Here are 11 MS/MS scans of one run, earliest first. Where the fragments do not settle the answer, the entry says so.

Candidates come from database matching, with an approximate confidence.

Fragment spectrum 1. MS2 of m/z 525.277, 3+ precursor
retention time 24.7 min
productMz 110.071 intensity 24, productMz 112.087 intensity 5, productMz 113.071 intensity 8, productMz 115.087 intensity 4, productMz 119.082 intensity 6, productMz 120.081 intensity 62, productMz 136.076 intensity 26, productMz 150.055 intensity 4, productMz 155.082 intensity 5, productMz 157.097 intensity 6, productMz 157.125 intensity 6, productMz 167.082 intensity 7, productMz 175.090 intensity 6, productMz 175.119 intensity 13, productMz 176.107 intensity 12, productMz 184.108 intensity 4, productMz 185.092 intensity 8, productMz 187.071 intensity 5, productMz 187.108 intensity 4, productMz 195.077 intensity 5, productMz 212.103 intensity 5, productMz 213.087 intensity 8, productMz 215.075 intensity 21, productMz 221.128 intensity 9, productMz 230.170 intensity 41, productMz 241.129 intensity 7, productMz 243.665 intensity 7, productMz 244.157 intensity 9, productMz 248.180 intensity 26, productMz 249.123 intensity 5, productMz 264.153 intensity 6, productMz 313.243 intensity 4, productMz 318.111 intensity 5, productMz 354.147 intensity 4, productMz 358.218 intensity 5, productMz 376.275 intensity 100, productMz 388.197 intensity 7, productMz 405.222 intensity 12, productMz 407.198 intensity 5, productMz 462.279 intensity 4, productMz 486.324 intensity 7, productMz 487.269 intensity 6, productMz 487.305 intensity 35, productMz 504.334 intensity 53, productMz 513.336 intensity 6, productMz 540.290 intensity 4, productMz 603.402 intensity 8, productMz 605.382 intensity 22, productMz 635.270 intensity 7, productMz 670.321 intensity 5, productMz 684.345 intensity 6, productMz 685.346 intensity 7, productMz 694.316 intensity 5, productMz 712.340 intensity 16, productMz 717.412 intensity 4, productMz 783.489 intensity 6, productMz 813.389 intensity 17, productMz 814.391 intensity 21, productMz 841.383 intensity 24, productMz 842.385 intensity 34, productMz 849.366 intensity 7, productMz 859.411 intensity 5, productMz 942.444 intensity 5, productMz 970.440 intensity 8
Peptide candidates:
1) FTRYSGEQTQK(tmt) | secure
Elemental formula: C66[13C]4H109N18[15N]O22
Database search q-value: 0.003
Matched peaks: {"112.087": "R-NH3 immonium", "120.081": "F immonium", "136.076": "Y immonium", "187.071": "int GE", "221.128": "a2", "230.170": "whole tag", "244.157": "y2-NH3 2+", "249.123": "b2", "358.218": "y4-H2O 2+", "376.275": "y1", "388.197": "b3-NH3", "405.222": "b3", "486.324": "y2-H2O", "487.305": "y2-NH3", "504.334": "y2", "605.382": "y3", "684.345": "a6", "712.340": "b6", "813.389": "a7", "841.383": "b7"}

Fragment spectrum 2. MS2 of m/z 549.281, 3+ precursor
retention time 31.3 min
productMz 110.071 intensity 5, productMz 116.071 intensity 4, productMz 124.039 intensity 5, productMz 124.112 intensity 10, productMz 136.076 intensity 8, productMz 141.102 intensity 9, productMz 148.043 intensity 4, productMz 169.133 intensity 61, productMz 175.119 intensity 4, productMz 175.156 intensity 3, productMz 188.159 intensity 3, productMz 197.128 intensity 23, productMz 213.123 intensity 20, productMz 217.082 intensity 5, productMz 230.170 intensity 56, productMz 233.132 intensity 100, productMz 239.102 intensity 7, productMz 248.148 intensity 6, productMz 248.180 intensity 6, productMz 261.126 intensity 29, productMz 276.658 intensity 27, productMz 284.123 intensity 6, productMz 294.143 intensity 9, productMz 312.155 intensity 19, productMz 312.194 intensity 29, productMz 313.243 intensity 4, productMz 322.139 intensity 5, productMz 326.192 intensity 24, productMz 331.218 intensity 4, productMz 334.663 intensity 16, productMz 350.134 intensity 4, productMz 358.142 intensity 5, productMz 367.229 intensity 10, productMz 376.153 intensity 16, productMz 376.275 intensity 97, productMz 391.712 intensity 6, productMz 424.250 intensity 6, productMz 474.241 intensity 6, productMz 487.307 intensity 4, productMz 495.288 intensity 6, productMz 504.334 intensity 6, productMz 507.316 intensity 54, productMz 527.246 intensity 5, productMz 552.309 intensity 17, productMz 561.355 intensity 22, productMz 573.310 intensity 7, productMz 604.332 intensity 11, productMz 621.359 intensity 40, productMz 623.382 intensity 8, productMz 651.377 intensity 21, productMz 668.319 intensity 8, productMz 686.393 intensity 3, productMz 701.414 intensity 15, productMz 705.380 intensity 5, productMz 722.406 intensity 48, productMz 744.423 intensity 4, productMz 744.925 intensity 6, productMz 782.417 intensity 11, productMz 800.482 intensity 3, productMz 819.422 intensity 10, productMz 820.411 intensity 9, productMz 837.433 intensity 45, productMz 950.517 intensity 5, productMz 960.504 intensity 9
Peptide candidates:
1) (tmt)-GHEDYQIVGNQR as its M+1 isotope | uncertain
Matched peaks: {"110.071": "H immonium", "136.076": "Y immonium", "175.119": "y1", "230.170": "whole tag", "334.663": "b4 2+", "424.250": "b2", "474.241": "y4", "573.310": "y5", "668.319": "b4", "686.393": "y6"}

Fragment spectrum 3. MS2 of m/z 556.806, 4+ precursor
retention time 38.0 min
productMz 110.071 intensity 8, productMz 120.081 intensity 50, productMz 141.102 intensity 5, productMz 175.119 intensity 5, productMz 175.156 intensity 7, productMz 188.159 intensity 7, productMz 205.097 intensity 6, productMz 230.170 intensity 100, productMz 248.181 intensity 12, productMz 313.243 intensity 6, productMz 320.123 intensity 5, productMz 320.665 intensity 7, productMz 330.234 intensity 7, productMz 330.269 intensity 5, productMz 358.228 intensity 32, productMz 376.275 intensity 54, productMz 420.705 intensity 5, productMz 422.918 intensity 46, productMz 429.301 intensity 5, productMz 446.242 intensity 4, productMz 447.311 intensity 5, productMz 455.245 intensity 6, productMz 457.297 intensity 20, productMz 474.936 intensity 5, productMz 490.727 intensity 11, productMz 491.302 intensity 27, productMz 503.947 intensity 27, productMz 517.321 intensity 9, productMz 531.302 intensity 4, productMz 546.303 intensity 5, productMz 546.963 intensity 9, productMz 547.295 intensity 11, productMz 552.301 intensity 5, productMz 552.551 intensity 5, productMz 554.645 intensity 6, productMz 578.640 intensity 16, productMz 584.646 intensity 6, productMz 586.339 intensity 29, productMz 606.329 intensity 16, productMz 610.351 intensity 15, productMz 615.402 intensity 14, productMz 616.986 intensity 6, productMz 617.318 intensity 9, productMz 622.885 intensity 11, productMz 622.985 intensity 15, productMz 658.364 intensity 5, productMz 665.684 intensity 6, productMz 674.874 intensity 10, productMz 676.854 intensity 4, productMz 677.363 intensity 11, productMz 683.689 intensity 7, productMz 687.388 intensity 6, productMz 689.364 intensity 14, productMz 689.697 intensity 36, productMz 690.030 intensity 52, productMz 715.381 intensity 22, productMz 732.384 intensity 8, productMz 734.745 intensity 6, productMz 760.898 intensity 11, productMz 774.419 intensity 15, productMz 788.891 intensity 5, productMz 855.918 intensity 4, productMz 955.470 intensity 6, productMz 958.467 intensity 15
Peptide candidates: no confident match

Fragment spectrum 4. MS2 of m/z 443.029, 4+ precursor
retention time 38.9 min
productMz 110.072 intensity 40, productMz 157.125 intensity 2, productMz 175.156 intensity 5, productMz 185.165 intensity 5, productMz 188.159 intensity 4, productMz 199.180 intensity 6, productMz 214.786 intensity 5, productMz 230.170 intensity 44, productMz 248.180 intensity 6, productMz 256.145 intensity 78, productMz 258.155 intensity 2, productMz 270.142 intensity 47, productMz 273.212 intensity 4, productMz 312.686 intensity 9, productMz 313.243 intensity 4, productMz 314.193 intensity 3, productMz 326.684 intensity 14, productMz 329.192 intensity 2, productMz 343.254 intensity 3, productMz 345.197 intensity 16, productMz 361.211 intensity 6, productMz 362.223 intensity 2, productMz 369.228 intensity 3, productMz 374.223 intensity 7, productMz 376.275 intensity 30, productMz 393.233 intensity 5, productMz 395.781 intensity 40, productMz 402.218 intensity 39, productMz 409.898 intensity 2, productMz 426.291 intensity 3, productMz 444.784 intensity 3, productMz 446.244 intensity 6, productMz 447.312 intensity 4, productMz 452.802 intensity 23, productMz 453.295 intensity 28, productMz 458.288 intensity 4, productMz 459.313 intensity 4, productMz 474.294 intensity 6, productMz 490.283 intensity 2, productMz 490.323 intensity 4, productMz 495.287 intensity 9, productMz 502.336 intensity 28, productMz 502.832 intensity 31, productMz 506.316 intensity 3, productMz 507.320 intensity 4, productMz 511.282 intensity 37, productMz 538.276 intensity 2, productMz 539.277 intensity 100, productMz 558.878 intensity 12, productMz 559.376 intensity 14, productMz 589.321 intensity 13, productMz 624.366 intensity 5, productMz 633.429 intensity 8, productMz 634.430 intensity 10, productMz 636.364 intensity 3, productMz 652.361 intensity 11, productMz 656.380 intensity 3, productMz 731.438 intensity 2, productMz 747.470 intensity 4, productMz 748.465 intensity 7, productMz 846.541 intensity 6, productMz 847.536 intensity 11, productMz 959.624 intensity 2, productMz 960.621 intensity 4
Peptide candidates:
1) (tmt)-DGHLIVN(deam)GK(tmt)K(tmt) | probable
Elemental formula: C71[13C]12H140N17[15N]3O21
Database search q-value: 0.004
Matched peaks: {"110.072": "H immonium", "230.170": "whole tag", "270.142": "b3 2+", "326.684": "b4 2+", "345.197": "b1", "374.223": "a2", "376.275": "y1", "395.781": "y3 2+", "402.218": "b2", "444.784": "y4-NH3 2+", "453.295": "y4 2+", "502.832": "y5 2+", "511.282": "a3", "539.277": "b3", "559.376": "y6 2+", "624.366": "a4", "652.361": "b4"}

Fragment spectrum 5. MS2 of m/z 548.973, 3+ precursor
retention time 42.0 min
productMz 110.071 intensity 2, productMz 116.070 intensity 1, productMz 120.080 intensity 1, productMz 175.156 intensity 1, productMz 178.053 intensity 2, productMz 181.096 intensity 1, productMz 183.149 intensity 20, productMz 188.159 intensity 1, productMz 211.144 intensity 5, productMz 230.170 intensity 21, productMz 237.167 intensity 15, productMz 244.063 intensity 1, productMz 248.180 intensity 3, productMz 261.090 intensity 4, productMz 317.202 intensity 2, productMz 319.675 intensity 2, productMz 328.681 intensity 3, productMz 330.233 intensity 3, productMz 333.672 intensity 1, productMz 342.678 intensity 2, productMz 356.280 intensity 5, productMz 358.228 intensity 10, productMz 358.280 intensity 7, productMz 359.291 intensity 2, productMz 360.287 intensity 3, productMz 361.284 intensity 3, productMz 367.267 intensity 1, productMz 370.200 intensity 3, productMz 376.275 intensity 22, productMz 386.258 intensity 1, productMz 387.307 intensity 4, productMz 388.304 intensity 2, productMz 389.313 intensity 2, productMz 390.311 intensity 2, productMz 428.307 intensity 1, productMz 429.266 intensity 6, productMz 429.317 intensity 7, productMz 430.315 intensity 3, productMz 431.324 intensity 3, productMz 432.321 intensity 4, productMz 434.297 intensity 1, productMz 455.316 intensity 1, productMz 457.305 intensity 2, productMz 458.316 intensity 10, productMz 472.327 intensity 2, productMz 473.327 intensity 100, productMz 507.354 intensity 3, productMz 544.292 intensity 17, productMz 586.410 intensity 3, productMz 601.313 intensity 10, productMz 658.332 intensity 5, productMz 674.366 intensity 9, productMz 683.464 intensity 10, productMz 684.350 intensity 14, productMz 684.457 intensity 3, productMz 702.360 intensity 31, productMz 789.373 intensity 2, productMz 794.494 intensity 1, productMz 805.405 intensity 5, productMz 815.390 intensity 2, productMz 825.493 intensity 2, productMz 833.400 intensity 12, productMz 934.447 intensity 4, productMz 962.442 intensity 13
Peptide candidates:
1) (tmt)-QADGTMEPLPK(tmt) | secure
Elemental formula: C66[13C]8H123N15[15N]2O22S
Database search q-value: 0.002
Matched peaks: {"183.149": "int PL-CO", "211.144": "int PL", "230.170": "whole tag", "237.167": "y2 2+", "261.090": "int ME", "330.233": "a1", "358.228": "b1", "376.275": "y1", "429.266": "b2", "455.316": "y2-H2O", "473.327": "y2", "544.292": "b3", "586.410": "y3", "601.313": "b4", "674.366": "a5", "683.464": "y4", "684.350": "b5-H2O", "702.360": "b5", "794.494": "y5-H2O", "805.405": "a6", "815.390": "b6-H2O", "833.400": "b6", "934.447": "a7", "962.442": "b7"}

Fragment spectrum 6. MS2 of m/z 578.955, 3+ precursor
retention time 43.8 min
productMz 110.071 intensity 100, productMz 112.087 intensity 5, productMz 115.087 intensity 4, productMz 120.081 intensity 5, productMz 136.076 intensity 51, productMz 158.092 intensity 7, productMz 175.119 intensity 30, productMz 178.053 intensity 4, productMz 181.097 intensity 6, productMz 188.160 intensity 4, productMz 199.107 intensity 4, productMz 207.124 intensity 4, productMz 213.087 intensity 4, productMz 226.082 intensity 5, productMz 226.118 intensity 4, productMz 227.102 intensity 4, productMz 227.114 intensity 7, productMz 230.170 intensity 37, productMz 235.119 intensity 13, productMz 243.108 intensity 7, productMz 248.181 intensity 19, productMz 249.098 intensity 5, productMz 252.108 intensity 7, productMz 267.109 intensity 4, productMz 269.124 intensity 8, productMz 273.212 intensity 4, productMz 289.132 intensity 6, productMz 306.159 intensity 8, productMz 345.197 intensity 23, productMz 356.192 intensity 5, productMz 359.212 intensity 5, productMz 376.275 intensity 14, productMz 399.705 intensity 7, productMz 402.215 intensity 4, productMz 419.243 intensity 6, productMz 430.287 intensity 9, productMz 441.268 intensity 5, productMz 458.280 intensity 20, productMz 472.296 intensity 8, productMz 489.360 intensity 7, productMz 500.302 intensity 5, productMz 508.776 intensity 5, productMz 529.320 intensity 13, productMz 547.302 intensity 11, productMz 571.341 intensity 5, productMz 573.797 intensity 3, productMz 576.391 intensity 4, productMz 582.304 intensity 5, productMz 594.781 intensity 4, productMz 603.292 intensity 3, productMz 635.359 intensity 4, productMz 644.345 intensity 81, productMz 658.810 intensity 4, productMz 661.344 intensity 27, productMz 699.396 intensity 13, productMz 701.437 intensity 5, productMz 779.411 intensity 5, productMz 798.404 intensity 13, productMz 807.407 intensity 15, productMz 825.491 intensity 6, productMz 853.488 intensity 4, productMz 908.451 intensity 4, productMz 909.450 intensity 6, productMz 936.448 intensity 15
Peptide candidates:
1) (tmt)-DIADYEHNQLMR as its M+1 isotope | secure
Elemental formula: C71[13C]4H117N20[15N]O24S
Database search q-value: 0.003
Matched peaks: {"110.071": "H immonium", "112.087": "R-NH3 immonium", "136.076": "Y immonium", "158.092": "y1-NH3", "175.119": "y1", "230.170": "whole tag", "243.108": "int NQ", "249.098": "int EH-H2O", "252.108": "int HN", "267.109": "int EH", "289.132": "y2-NH3", "306.159": "y2", "345.197": "b1", "356.192": "int NQL", "399.705": "y6 2+", "402.215": "y3-NH3", "419.243": "y3", "430.287": "a2", "458.280": "b2", "529.320": "b3", "547.302": "y4", "644.345": "b4", "661.344": "y5", "779.411": "a5", "798.404": "y6", "807.407": "b5", "908.451": "a6", "909.450": "a6 13C", "936.448": "b6"}

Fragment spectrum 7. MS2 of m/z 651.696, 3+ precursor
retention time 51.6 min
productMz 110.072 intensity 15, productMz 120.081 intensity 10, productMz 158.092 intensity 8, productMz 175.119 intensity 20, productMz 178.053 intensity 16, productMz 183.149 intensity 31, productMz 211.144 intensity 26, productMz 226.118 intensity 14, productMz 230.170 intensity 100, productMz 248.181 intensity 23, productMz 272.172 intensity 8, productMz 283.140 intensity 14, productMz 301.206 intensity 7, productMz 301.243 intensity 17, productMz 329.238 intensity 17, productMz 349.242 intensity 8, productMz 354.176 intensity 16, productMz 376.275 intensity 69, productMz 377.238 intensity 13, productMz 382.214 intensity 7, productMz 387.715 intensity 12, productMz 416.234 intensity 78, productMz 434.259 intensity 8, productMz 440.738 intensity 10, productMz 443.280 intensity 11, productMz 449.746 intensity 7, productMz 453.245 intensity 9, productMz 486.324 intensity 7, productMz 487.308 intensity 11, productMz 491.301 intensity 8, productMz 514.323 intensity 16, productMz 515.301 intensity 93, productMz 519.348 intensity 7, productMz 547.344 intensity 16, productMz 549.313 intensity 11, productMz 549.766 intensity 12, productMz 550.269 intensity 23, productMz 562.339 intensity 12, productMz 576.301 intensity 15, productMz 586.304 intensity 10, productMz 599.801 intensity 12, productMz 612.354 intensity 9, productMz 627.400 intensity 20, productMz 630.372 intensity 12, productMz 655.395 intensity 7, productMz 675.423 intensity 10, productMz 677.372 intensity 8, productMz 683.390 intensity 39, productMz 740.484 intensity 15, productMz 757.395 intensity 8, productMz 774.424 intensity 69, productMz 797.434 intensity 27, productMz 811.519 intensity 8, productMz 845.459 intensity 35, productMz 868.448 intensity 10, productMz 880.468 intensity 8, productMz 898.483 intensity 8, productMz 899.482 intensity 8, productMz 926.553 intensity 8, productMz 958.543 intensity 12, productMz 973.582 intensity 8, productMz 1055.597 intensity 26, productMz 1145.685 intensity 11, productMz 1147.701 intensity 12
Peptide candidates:
1) (tmt)-ADVPANTPLAPQQVFR | secure
Elemental formula: C85[13C]4H142N23[15N]O25
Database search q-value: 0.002
Termini: one end was not made by the enzyme
Matched peaks: {"120.081": "F immonium", "158.092": "y1-NH3", "175.119": "y1", "183.149": "int PL-CO", "211.144": "int PL", "226.118": "int PQ", "230.170": "whole tag", "283.140": "int PAN", "301.206": "b1", "354.176": "int PQQ", "387.715": "y6 2+", "416.234": "b2", "453.245": "int PQQV", "487.308": "a3", "515.301": "b3", "549.313": "y4", "612.354": "b4", "655.395": "a5", "677.372": "y5", "683.390": "b5", "757.395": "y6-NH3", "774.424": "y6", "797.434": "b6", "845.459": "y7", "880.468": "b7-H2O", "898.483": "b7", "899.482": "b7 13C", "958.543": "y8", "1055.597": "y9"}

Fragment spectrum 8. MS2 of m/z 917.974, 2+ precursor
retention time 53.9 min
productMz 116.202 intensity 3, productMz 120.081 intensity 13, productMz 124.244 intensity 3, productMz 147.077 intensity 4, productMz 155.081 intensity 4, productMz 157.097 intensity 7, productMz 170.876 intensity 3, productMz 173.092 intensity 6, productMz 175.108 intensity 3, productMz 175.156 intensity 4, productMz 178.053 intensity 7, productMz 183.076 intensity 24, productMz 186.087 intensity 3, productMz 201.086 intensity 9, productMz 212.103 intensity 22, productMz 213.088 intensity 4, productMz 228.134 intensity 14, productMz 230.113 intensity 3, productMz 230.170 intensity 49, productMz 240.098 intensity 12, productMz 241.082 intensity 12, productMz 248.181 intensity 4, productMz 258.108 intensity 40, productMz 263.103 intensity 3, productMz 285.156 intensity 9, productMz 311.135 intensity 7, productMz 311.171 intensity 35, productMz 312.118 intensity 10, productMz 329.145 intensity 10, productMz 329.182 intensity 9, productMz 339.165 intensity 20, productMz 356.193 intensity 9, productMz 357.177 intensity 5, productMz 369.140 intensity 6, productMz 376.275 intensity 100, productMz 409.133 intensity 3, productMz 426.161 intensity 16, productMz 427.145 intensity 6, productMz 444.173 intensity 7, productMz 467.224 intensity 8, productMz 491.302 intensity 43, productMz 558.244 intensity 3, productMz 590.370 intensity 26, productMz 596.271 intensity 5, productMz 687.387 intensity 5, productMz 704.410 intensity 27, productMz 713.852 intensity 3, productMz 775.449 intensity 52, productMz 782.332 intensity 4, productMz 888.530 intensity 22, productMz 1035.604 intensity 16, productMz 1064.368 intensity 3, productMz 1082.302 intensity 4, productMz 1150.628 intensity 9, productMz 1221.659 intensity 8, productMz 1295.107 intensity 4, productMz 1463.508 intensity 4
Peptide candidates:
1) EAGVQEADFLANVDK(tmt) | secure
Elemental formula: C77[13C]4H128N19[15N]O28
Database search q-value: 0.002
Matched peaks: {"120.081": "F immonium", "157.097": "int GV", "173.092": "a2", "183.076": "b2-H2O", "186.087": "int AN", "201.086": "b2", "228.134": "int VQ", "230.113": "a3", "230.170": "whole tag", "240.098": "b3-H2O", "258.108": "b3", "263.103": "int DF", "285.156": "int GVQ", "311.135": "int QEA-H2O", "329.145": "int QEA", "329.182": "a4", "339.165": "b4-H2O", "356.193": "int AGVQ", "357.177": "b4", "376.275": "y1", "444.173": "int QEAD", "467.224": "b5-H2O", "491.302": "y2", "590.370": "y3", "596.271": "b6-H2O", "687.387": "y4-NH3", "704.410": "y4", "775.449": "y5", "782.332": "b8-H2O", "888.530": "y6", "1035.604": "y7", "1150.628": "y8", "1221.659": "y9"}

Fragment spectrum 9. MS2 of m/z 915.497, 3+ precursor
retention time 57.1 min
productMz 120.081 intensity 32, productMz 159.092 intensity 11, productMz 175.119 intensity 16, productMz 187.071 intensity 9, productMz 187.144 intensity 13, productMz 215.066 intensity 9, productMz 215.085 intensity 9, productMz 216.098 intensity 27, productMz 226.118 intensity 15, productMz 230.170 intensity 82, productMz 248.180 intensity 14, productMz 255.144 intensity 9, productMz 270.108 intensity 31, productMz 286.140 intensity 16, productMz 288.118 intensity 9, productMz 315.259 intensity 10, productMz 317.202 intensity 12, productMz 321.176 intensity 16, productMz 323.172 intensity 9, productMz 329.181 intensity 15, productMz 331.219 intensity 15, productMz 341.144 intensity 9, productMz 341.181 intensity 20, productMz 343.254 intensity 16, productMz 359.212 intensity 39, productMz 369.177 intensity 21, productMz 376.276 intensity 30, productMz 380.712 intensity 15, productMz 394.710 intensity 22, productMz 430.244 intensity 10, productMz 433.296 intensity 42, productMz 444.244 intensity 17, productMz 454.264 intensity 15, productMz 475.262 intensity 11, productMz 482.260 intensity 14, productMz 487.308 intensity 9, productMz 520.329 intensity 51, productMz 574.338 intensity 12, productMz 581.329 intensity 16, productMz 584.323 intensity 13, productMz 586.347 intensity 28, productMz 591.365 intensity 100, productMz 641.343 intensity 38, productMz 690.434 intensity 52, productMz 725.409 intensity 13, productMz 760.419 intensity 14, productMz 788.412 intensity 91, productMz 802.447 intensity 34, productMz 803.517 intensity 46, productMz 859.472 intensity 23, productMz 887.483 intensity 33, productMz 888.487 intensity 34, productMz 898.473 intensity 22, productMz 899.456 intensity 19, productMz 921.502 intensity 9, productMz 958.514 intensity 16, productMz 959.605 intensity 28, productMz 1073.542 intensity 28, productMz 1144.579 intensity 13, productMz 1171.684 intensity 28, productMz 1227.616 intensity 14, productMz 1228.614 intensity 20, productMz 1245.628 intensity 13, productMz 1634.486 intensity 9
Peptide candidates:
1) (tmt)-EPQGFVADATINTPN(deam)GVLVASGK(tmt) | probable
Elemental formula: C116[13C]8H200N28[15N]2O39
Matched peaks: {"120.081": "F immonium", "187.071": "int AD", "216.098": "int NT", "226.118": "int PQ", "230.170": "whole tag", "270.108": "int PN(deam)G", "286.140": "int VAD", "288.118": "int DAT", "329.181": "int TIN", "331.219": "a1", "359.212": "b1", "369.177": "int PN(deam)GV", "376.276": "y1", "433.296": "y2", "482.260": "int PN(deam)GVL", "520.329": "y3", "574.338": "y4-NH3", "581.329": "int PN(deam)GVLV", "584.323": "b3", "586.347": "y10 2+", "591.365": "y4", "641.343": "b4", "690.434": "y5", "760.419": "a5", "788.412": "b5", "803.517": "y6", "887.483": "b6", "888.487": "b6 13C", "958.514": "b7", "959.605": "y8", "1073.542": "b8", "1144.579": "b9", "1171.684": "y10", "1227.616": "b10-H2O", "1228.614": "b10-H2O 13C", "1245.628": "b10"}

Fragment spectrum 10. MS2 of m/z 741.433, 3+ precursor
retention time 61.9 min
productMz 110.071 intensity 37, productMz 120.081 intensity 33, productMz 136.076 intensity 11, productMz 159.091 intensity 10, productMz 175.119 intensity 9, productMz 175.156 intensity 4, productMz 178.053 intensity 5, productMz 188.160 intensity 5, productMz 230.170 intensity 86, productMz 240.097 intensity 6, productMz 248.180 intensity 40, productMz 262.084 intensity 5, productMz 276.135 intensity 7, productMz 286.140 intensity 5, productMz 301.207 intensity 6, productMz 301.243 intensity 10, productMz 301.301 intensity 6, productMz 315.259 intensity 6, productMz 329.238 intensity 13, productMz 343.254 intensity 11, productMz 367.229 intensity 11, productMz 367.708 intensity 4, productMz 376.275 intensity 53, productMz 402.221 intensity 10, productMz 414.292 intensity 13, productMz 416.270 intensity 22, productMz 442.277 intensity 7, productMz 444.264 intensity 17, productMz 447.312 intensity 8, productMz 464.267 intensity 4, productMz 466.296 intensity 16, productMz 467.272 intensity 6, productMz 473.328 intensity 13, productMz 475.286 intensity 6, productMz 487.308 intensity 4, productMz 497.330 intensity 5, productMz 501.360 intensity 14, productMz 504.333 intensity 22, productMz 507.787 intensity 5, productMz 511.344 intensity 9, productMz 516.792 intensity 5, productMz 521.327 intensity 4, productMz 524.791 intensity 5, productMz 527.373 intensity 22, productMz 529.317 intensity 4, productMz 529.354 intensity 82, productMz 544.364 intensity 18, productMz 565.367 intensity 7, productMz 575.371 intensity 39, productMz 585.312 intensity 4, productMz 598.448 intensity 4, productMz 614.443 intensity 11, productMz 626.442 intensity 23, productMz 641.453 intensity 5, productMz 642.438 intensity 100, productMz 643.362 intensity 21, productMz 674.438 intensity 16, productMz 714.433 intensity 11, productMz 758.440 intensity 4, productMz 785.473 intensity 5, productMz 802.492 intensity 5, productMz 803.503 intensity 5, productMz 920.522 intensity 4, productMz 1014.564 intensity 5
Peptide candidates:
1) (tmt)-IAIVNM(ox)GSLFQQVAQK(tmt) as its M+1 isotope | secure
Elemental formula: C94[13C]8H171N23[15N]2O27S
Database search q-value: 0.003
Matched peaks: {"120.081": "F immonium", "230.170": "whole tag", "315.259": "a1", "343.254": "b1", "376.275": "y1", "414.292": "b2", "487.308": "y2-NH3", "504.333": "y2", "527.373": "b3", "575.371": "y3", "598.448": "a4", "626.442": "b4", "674.438": "y4", "785.473": "y5-NH3", "802.492": "y5"}

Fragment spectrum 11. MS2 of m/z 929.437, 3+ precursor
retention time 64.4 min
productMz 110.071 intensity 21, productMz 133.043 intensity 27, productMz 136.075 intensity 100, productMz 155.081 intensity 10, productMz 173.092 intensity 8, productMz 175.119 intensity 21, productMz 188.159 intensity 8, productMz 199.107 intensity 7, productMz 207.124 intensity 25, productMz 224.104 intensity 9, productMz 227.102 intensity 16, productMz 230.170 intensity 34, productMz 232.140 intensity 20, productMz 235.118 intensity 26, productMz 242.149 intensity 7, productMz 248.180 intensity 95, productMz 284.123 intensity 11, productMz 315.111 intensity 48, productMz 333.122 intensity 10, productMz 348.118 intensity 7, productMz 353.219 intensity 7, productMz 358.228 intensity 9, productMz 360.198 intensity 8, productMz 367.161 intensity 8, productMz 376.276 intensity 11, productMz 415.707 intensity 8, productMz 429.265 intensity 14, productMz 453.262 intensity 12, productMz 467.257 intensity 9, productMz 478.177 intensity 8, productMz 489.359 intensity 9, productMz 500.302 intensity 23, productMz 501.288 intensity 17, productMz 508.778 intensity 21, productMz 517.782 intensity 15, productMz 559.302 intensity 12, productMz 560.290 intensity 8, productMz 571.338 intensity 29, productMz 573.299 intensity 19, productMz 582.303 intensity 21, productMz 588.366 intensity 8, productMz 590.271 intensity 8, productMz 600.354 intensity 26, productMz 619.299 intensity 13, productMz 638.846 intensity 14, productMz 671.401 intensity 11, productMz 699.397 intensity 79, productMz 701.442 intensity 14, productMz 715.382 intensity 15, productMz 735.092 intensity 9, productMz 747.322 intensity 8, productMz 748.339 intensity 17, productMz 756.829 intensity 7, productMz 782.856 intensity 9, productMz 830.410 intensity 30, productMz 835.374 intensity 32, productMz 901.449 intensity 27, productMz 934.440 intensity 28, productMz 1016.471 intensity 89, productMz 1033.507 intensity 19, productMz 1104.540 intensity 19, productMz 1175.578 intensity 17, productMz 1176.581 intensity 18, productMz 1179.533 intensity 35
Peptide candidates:
1) (tmt)-AAEVDDADYC(cam)ATVAAVVSEQMQGR as its M+1 isotope | secure
Elemental formula: C112[13C]4H186N31[15N]O43S2
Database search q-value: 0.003
Matched peaks: {"133.043": "C(cam) immonium", "136.075": "Y immonium", "175.119": "y1", "230.170": "whole tag", "232.140": "y2", "242.149": "int VAA", "315.111": "int C(cam)AT-H2O", "333.122": "int C(cam)AT", "360.198": "y3", "501.288": "b3", "600.354": "b4", "619.299": "y5", "715.382": "b5", "748.339": "y6", "830.410": "b6", "835.374": "y7", "901.449": "b7", "934.440": "y8", "1016.471": "b8", "1033.507": "y9", "1104.540": "y10", "1175.578": "y11", "1176.581": "y11 13C", "1179.533": "b9"}

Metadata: Proteolysis: trypsin.